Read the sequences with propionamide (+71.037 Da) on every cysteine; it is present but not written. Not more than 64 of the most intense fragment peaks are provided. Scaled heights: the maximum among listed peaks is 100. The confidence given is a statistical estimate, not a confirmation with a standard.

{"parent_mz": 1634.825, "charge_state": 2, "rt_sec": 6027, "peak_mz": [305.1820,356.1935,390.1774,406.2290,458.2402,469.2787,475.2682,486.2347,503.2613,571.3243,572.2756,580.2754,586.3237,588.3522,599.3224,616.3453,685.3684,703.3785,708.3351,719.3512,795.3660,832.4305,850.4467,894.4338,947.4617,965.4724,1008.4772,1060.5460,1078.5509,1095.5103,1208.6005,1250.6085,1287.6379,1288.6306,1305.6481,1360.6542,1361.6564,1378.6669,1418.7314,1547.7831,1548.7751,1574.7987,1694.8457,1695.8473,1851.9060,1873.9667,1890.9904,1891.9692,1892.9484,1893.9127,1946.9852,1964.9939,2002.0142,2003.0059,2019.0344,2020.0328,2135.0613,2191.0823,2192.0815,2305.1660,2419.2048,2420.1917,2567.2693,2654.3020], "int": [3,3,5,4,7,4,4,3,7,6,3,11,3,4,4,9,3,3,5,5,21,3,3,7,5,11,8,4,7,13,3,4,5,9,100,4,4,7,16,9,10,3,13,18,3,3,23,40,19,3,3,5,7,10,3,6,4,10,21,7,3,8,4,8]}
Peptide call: FGGQLLSFDIGDQPVFEIPLSNVSQCTTGK
Match confidence: very strong, 99%
PTMs: only the fixed ones | Formula: C146H226N36O47S | Calculated monoisotopic mass: 3267.6122 Da | Bonds covered: 22 of 29 | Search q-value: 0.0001 | Species: Homo sapiens | Residues whose order the peaks leave open: F1-Q4, G11-D12, P14-V15, T28-K30
Fragment matches:
mz,ion
305.1820,y3
356.1935,int GGQL
390.1774,b4
406.2290,y4
475.2682,a5
486.2347,b5-NH3
503.2613,b5
580.2754,y5
586.3237,int PVFEI
588.3522,a6
599.3224,b6-NH3
616.3453,b6
685.3684,b7-H2O
703.3785,b7
708.3351,y6
795.3660,y7
832.4305,b8-H2O
850.4467,b8
894.4338,y8
947.4617,b9-H2O
965.4724,b9
1008.4772,y9
1060.5460,b10-H2O
1078.5509,b10
1095.5103,y10
1208.6005,y11
1250.6085,b12
1287.6379,y12-H2O
1288.6306,y12-NH3
1305.6481,y12
1360.6542,b13-H2O
1361.6564,b13-H2O 13C
1378.6669,b13
1418.7314,y13
1547.7831,y14
1548.7751,y14 13C
1574.7987,b15
1694.8457,y15
1695.8473,y15 13C
2002.0142,y18-NH3
2003.0059,y18-NH3 13C
2019.0344,y18
2020.0328,y18 13C
2191.0823,y20
2192.0815,y20 13C
2419.2048,y22
2420.1917,y22 13C

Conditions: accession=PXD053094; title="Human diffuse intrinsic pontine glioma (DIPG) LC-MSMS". The material is from Homo sapiens. The sample: material: anti-Flag immunoprecipitate from whole-cell lysate; extract: Flag affinity pull-down, SDS-PAGE gel bands. The peptides come from proteins digested with trypsin. Acquired on Q Exactive HF with HCD.